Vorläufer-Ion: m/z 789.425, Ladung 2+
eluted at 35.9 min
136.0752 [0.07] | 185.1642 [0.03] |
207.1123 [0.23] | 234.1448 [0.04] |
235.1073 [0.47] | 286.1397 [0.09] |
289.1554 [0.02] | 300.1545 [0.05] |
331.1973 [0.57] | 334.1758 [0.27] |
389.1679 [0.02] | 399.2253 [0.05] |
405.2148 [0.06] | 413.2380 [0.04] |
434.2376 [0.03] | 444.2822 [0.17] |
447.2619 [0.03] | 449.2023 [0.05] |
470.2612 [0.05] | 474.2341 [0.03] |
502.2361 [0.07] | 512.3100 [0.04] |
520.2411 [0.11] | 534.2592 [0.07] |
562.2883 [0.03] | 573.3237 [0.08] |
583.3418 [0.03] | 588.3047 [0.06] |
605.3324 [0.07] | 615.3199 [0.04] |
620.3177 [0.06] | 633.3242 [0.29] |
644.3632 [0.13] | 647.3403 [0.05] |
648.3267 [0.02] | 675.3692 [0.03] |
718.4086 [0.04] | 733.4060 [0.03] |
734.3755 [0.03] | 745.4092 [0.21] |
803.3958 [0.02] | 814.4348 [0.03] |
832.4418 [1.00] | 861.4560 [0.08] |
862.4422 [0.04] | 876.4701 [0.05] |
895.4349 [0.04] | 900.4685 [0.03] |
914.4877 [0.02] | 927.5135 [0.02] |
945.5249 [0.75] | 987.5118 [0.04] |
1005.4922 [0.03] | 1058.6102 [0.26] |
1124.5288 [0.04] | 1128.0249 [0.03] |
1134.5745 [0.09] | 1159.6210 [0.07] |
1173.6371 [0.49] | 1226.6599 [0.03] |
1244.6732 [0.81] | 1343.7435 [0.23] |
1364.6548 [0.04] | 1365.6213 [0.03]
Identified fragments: 234.1448 is y2, 331.1973 is y3, 444.2822 is y4, 573.3237 is y5, 644.3632 is y6, 745.4092 is y7, 832.4418 is y8, 945.5249 is y9, 1058.6102 is y10, 1173.6371 is y11, 1244.6732 is y12, 1343.7435 is y13, 235.1073 is b2, 334.1758 is b3, 405.2148 is b4, 520.2411 is b5, 633.3242 is b6, 1134.5745 is b11, 814.4348 is y8-H2O, 927.5135 is y9-H2O, 1226.6599 is y12-H2O, 615.3199 is b6-H2O, 987.5118 is b10-H2O, 207.1123 is a2, 605.3324 is a6, 286.1397 is int(VAD), 300.1545 is int(ADL), 389.1679 is int(STAE), 399.2253 is int(VADL), 413.2380 is int(ADLI), 449.2023 is int(YVAD), 136.0752 is imm(Y)
Candidate: AYVADLISTAELPSK
Posterior probability: 0.99
Lower-ranked matches: -
Modified residues: none | Chemical formula: C71H116N16O24 | Matched intensity: 84% | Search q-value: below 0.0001 | Organism: Ferrimicrobium acidiphilum | Precursor neutral mass: 1576.835 Da

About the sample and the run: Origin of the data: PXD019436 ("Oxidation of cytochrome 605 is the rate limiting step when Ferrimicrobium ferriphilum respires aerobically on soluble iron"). Source organism: Ferrimicrobium acidiphilum DSM 19497. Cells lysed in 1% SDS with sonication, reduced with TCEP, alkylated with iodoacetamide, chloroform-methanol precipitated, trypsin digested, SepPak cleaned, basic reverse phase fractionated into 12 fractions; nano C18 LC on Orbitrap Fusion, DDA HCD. Protease used: trypsin. Data were collected with HCD fragmentation on Orbitrap Fusion.